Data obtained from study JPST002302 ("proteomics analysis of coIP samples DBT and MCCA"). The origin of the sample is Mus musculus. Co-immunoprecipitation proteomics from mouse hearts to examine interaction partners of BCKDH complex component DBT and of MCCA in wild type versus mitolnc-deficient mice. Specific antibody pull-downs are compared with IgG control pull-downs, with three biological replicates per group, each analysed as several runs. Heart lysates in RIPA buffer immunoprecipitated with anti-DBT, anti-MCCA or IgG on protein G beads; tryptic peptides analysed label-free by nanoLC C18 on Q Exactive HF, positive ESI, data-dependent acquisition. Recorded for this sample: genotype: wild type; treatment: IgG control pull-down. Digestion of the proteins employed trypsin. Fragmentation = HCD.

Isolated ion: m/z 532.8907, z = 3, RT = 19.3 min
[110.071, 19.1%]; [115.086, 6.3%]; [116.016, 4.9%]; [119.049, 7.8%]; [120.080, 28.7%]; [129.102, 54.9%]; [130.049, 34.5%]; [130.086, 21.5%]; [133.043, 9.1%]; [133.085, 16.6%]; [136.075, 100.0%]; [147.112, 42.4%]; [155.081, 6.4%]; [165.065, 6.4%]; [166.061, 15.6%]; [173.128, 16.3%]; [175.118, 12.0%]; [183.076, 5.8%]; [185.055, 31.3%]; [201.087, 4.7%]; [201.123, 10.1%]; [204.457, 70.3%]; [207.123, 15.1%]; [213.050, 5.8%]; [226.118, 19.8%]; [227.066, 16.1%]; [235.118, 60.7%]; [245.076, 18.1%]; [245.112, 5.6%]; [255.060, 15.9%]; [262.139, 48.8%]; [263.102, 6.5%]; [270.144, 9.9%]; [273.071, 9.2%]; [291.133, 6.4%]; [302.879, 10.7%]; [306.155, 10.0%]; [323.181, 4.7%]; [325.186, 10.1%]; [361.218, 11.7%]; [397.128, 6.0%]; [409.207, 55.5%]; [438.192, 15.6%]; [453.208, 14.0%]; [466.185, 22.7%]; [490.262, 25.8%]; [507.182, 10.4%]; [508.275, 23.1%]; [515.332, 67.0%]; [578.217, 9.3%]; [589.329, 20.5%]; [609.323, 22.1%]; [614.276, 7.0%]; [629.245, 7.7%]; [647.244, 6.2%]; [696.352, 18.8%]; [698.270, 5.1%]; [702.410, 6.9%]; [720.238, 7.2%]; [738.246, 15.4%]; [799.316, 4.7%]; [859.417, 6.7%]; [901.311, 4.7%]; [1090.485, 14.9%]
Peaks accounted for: 147.112 = y1 | 262.139 = y2 | 409.207 = y3 | 508.275 = y4 | 609.323 = y5 | 696.352 = y6 | 859.417 = y7 | 1090.485 = y9 | 614.276 = y10++ | 273.071 = b2 | 507.182 = b4 | 578.217 = b5 | 738.246 = b6 | 901.311 = b7 | 129.102 = y1-H2O | 130.086 = y1-NH3 | 245.112 = y2-NH3 | 490.262 = y4-H2O | 255.060 = b2-H2O | 720.238 = b6-H2O | 130.049 = a1 | 245.076 = a2 | 173.128 = internal TV-CO | 201.123 = internal TV | 207.123 = internal PH-CO | 235.118 = internal PH | 263.102 = internal FD | 306.155 = internal PHA | 466.185 = internal PHAC(+57.02) | 629.245 = internal PHAC(+57.02)Y | 110.071 = imm H | 120.080 = imm F | 133.043 = imm C(cam) | 136.075 = imm Y
Top candidate: (+42.01)-DDPHAC(+57.02)YSTVFDK
How sure: 80%
Precursor neutral mass: 1595.650 Da